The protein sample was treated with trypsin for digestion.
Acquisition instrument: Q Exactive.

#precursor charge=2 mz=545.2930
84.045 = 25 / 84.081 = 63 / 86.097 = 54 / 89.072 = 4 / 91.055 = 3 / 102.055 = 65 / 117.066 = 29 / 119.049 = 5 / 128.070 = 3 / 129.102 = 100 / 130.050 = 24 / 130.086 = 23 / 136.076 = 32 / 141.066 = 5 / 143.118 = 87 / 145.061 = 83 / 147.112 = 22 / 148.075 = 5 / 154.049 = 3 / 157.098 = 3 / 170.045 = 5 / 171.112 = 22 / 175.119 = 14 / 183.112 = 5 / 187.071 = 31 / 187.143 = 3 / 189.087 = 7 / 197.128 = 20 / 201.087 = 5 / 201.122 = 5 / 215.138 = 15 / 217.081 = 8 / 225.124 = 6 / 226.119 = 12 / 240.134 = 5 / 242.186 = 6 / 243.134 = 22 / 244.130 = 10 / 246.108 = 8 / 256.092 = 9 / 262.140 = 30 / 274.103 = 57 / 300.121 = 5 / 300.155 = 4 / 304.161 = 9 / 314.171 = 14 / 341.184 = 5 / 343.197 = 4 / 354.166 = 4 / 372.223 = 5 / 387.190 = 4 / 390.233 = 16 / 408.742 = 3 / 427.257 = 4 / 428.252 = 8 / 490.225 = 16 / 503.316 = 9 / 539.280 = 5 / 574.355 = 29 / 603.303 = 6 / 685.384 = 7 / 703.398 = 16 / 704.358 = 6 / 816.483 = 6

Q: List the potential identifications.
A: SGELEALKDK
Reliability: 99%

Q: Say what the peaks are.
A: 84.05 -> imm(E-18) | 84.08 -> imm(K-17) | 86.10 -> imm(L/I) | 102.06 -> imm(E) | 117.07 -> a2 | 129.10 -> y1-18 | 130.09 -> y1-17 | 145.06 -> b2 | 147.11 -> y1 | 244.13 -> y2-18 | 246.11 -> a3 | 256.09 -> b3-18 | 262.14 -> y2 | 274.10 -> b3 | 300.16 -> internal GEL | 314.17 -> internal LEA | 343.20 -> y6-18^2 | 372.22 -> y3-18 | 387.19 -> b4 | 390.23 -> y3 | 408.74 -> y7^2 | 427.26 -> internal LEAL | 428.25 -> internal ALKD | 503.32 -> y4 | 574.36 -> y5 | 685.38 -> y6-18 | 703.40 -> y6 | 816.48 -> y7